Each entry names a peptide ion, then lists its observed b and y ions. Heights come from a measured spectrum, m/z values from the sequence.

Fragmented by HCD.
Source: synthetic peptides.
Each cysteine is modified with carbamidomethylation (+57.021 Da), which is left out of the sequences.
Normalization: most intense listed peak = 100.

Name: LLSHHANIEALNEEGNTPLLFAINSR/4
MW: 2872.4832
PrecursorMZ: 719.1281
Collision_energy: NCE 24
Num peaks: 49
175.119 3 y1
227.175 4 b2
262.151 5 y2
354.195 11 y6++
376.194 23 y3
387.206 5 b7++
410.737 3 y7++
443.748 9 b8++
451.266 1 b4
481.584 1 b13+++
489.278 38 y4
508.270 22 b9++
515.806 59 y9++
524.599 2 b14+++
543.788 46 b10++
560.315 58 y5
566.330 7 y10++
581.620 1 b16+++
588.325 1 b5
600.330 23 b11++
615.303 51 b17+++
647.654 2 b18+++
657.352 14 b12++
659.362 3 b6
685.348 3 b19+++
707.383 100 y6
721.873 23 b13++
723.043 3 b20+++
772.066 1 b21+++
773.405 7 b7
786.394 18 b14++
814.905 9 b15++
820.468 35 y7
871.926 25 b16++
886.489 8 b8
922.450 46 b17++
933.552 10 y8
970.977 2 b18++
1015.532 6 b9
1027.519 34 b19++
1030.604 64 y9
1084.061 16 b20++
1086.569 8 b10
1131.652 3 y10
1157.595 3 b21++
1193.114 3 b22++
1199.653 6 b11
1302.716 1 y12
1442.739 1 b13

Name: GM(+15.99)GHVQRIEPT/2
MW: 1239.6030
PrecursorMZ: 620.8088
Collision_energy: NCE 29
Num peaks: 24
120.066 5 y1
205.064 4 b2
217.118 100 y2
262.086 2 b3
346.161 4 y3
391.690 8 b7++
399.145 9 b4
448.232 8 b8++
459.245 2 y4
490.270 15 y8++
498.213 9 b5
512.753 69 b9++
518.780 17 y9++
561.280 12 b10++
592.298 2 y10++
615.346 9 y5
626.271 3 b6
743.405 21 y6
782.373 3 b7
842.473 19 y7
895.457 6 b8
979.532 3 y8
1024.499 35 b9
1036.553 8 y9

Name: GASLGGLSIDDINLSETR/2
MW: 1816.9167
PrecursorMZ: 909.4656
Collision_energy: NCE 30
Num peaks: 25
129.066 3 b2
175.119 7 y1
216.098 27 b3
276.167 10 y2
329.182 6 b4
386.203 7 b5
405.209 6 y3
443.225 10 b6
492.241 24 y4
556.309 10 b7
605.325 7 y5
643.341 4 b8
719.368 25 y6
801.920 3 y15++
832.452 21 y7
845.436 4 y16++
871.452 3 b10
947.479 23 y8
986.479 4 b11
1062.506 58 y9
1175.590 32 y10
1262.622 100 y11
1375.706 15 y12
1432.728 25 y13
1489.749 46 y14

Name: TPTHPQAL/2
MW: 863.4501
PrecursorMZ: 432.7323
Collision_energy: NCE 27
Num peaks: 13
132.102 100 y1
199.108 17 b2
203.139 76 y2
331.198 12 y3
331.666 63 b6++
367.185 70 b7++
382.208 81 y7++
428.250 99 y4
437.214 48 b4
662.326 60 b6
666.357 48 y6
733.363 58 b7
763.410 65 y7

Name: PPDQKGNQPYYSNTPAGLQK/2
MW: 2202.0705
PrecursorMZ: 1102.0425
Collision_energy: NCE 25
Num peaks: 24
275.171 10 y2
310.140 19 b3
438.198 12 b4
445.277 20 y4
566.293 52 b5
613.367 100 y6
714.414 25 y7
737.358 10 b7
865.416 61 b8
883.447 8 y16++
915.489 27 y9
947.476 76 y17++
964.961 18 b18++
1004.990 64 y18++
1028.990 54 b19++
1053.516 37 y19++
1078.553 18 y10
1125.532 11 b10
1288.596 32 b11
1338.669 58 y12
1489.671 19 b13
1590.718 34 b14
1637.792 18 y15
1928.914 11 b18

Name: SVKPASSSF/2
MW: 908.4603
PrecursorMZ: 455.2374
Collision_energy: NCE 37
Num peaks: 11
166.086 100 y1
187.108 11 b2
242.150 1 b5++
253.118 28 y2
315.203 2 b3
483.293 5 b5
570.325 4 b6
595.272 8 y6
657.357 4 b7
723.367 16 y7
744.389 2 b8

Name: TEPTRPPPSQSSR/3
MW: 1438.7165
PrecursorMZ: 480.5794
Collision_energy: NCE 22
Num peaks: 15
231.098 18 b2
293.153 1 b5++
341.680 1 b6++
349.183 1 y3
390.206 1 b7++
428.220 1 y8++
477.242 1 y4
506.270 1 y9++
556.794 1 y10++
564.274 1 y5
585.299 1 b5
605.320 100 y11++
661.326 1 y6
669.842 1 y12++
855.432 1 y8